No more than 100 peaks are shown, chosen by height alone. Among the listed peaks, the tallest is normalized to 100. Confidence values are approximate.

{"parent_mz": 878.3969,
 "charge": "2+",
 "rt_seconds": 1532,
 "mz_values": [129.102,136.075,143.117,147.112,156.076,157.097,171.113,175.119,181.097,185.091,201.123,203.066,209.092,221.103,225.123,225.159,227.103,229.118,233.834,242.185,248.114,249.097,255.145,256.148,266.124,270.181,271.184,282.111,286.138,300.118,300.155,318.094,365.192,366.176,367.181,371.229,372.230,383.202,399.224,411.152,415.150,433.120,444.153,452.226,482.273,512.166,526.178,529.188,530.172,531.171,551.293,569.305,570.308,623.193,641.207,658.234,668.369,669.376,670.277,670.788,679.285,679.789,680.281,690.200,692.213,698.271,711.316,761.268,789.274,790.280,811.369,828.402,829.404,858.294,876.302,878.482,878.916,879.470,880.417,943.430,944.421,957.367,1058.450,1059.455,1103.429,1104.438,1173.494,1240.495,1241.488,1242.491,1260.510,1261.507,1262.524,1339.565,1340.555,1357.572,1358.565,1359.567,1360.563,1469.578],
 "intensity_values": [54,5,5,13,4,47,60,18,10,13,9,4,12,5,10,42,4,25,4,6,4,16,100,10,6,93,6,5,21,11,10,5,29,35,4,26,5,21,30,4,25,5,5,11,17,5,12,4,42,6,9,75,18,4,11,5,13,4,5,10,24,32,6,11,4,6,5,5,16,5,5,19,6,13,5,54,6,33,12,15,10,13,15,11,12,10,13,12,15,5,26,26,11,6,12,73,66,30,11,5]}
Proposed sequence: LGVEPSDDDC(cam)VSVQHV
Estimated confidence: near certain
Alternatives: n/a
PTMs: carbamidomethylation on C10
Elemental formula: C72H114N20O29S
Theoretical neutral mass: 1754.7781 Da
Error: +0.6 ppm
Explained intensity: 72%
Cleavages seen: 13 of 15
Species: Homo sapiens
Observed mass: 1754.779 Da
What each peak is: 129.102 [internal GV-CO]; 143.117 [a(2)]; 157.097 [internal GV]; 171.113 [b(2)]; 185.091 [internal PS]; 201.123 [internal VE-CO]; 203.066 [internal SD]; 209.092 [internal EP-H2O]; 227.103 [internal EP]; 229.118 [internal VE]; 242.185 [a(3)]; 255.145 [y(2)]; 256.148 [y(2) isotope]; 266.124 [internal QH]; 270.181 [b(3)]; 271.184 [b(3) isotope]; 282.111 [internal PSD-H2O]; 286.138 [internal GVE]; 300.118 [internal PSD]; 318.094 [internal SDD]; 365.192 [y(3)-H2O]; 366.176 [y(3)-NH3]; 367.181 [y(3)-NH3 isotope]; 371.229 [a(4)]; 372.230 [a(4) isotope]; 383.202 [y(3)]; 399.224 [b(4)]; 433.120 [internal SDDD]; 452.226 [internal SVQH]; 482.273 [y(4)]; 530.172 [internal PSDDD]; 531.171 [internal PSDDD isotope]; 551.293 [y(5)-H2O]; 569.305 [y(5)]; 570.308 [y(5) isotope]; 668.369 [y(6)]; 669.376 [y(6) isotope]; 670.277 [y(12)-H2O^2]; 679.285 [y(12)^2]; 679.789 [y(12)^2 isotope]; 690.200 [internal PSDDDC(cam)]; 811.369 [y(7)-NH3]; 828.402 [y(7)]; 829.404 [y(7) isotope]; 943.430 [y(8)]; 1058.450 [y(9)]; 1059.455 [y(9) isotope]; 1173.494 [y(10)]; 1260.510 [y(11)]; 1261.507 [y(11) isotope]; 1339.565 [y(12)-H2O]; 1340.555 [y(12)-NH3]; 1357.572 [y(12)]; 1358.565 [y(12) isotope]; 1359.567 [y(12) 2nd isotope]; 1360.563 [y(12) 3rd isotope]; 1469.578 [y(13)-NH3]

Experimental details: Source organism: Homo sapiens. Sample details: material: lung tissue; clinical group: lung squamous cell carcinoma tumor; method: label-free LC-MS/MS, Q Exactive, basic reversed-phase fractionation; fraction: bRPLC fraction 12. Fragmented using HCD.